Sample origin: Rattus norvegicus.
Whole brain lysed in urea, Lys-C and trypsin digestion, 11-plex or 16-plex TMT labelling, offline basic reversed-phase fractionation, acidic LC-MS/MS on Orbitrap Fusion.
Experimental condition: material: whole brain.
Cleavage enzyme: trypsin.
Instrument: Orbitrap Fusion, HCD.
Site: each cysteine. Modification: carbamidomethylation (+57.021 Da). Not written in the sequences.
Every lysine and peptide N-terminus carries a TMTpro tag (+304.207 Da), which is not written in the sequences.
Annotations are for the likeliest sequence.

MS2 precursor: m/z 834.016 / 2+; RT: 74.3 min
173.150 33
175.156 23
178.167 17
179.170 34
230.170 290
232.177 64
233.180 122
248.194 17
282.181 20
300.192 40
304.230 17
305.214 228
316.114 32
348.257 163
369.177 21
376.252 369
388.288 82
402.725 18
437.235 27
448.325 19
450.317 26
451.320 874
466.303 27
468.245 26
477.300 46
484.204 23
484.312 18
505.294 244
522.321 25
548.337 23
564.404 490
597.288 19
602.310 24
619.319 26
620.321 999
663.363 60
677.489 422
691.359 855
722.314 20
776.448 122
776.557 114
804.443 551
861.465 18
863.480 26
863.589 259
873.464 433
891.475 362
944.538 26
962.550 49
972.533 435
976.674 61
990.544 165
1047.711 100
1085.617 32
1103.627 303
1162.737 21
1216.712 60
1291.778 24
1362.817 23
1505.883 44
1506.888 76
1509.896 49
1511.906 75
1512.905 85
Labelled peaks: 451.32 y1+ +K | 564.40 y2+ +L | 677.49 y3+ +L | 776.56 y4+ +V | 863.59 y5+ +S | 976.67 y6+ +I | 1047.71 y7+ +A | 1162.74 y8+ +D | 1291.78 y9+ +E | 376.25 b1+ +A | 505.29 b2+ +E | 620.32 b3+ +D | 691.36 b4+ +A | 804.44 b5+ +I | 891.48 b6+ +S | 990.54 b7+ +V | 1103.63 b8+ +L | 1216.71 b9+ +L | 602.31 b3-H2O+ | 873.46 b6-H2O+ | 972.53 b7-H2O+ | 1085.62 b8-H2O+ | 348.26 a1+ | 477.30 a2+ | 663.36 a4+ | 776.45 a5+ | 863.48 a6+ | 962.55 a7+ | 282.18 internal-ISV-H2O | 300.19 internal-ISV | 316.11 internal-EDA | 305.21 whole tag
Call: AEDAISVLLK
Probability: 0.99
Formula: C63[13C]14H133N13[15N]4O22; Monoisotopic mass: 1666.0162 Da; Explained intensity: 85%; Backbone bonds with an ion: 9 of 9; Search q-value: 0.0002; Species: Rattus norvegicus; Observed mass: 1666.017 Da; Order not fixed by the main ion series: none